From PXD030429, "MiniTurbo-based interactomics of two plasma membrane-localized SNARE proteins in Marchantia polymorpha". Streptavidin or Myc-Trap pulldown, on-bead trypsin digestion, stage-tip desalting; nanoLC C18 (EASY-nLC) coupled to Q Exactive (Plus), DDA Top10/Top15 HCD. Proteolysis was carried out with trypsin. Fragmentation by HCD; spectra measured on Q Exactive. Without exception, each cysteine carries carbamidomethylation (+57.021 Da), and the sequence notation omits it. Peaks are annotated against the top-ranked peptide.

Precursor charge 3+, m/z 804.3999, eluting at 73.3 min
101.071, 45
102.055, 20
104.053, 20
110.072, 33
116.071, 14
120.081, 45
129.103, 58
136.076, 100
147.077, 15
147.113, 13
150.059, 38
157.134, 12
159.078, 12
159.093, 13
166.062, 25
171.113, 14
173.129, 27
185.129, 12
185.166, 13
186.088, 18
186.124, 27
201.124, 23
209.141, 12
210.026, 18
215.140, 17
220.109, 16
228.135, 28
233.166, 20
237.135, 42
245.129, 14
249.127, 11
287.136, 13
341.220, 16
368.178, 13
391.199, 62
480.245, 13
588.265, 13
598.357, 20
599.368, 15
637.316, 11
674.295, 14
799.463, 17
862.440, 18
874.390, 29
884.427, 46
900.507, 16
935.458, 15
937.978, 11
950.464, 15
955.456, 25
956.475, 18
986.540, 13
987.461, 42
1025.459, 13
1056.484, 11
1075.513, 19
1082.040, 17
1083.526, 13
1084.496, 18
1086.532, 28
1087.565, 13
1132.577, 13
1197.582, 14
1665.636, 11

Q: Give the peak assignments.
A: 884.43: y8, 101.07: imm(Q), 987.46: b10, 150.06: y1, 110.07: imm(H), 874.39: b9, 1086.53: b11, 186.12: b2, 955.46: y9, 102.06: imm(E), 104.05: imm(M), 1084.50: y10, 1082.04: b21(2+), 341.22: internal QIV, 1197.58: y11, 674.30: y6, 588.27: b6, 287.14: internal TGQ, 937.98: b18(2+), 249.13: y2

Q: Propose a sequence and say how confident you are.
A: GKSEGETGQIVQIEAPIHSSNVM
How sure: 0.99

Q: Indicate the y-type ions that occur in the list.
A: y1, y2, y6, y8, y9, y10 and y11.

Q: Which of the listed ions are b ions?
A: b2, b6, b9, b10, b11, b18 and b21.

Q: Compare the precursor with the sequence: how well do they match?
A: From the calculated m/z, 804.4006, an error of -0.8 ppm follows.